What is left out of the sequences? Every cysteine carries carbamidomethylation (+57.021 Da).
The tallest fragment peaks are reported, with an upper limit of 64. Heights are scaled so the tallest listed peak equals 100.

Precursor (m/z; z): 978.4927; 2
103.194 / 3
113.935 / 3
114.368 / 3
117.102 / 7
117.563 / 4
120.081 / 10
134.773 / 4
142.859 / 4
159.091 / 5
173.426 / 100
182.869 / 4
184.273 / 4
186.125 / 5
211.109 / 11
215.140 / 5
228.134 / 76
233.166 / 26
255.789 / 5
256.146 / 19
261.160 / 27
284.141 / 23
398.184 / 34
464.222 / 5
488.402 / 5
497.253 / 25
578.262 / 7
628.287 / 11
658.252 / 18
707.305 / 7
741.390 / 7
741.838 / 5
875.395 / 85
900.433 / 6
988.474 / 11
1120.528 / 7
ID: VQLPWNVMIPAENMDAK
Confidence: strong
Chemical formula: C87H138N22O25S2 | Cleavages seen: 6 of 16 | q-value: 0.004 | Measured neutral mass: 1954.971 Da | Stretches of unproven order: V1-Q2, L3-M8, P10-A11, M14-K17
Peak labels: 159.091 -> immonium W | 211.109 -> b2-NH3 | 228.134 -> b2 | 398.184 -> int. PWN | 464.222 -> y4 | 497.253 -> int. PWNV | 578.262 -> y5 | 658.252 -> int. PAENMD | 707.305 -> y6 | 875.395 -> y8 | 988.474 -> y9

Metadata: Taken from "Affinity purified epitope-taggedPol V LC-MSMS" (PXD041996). The sample was obtained from Arabidopsis thaliana. Experimental condition: strain: T87 cell line; material: cultured cells; genotype: stably expressing 3xFLAG-10xHis-NRPE1 and GFP; extract: anti-FLAG affinity purified Pol V complex; medium: JPL3 medium. Protease used: trypsin. Peptides were fragmented with HCD and the spectra were recorded on Q Exactive.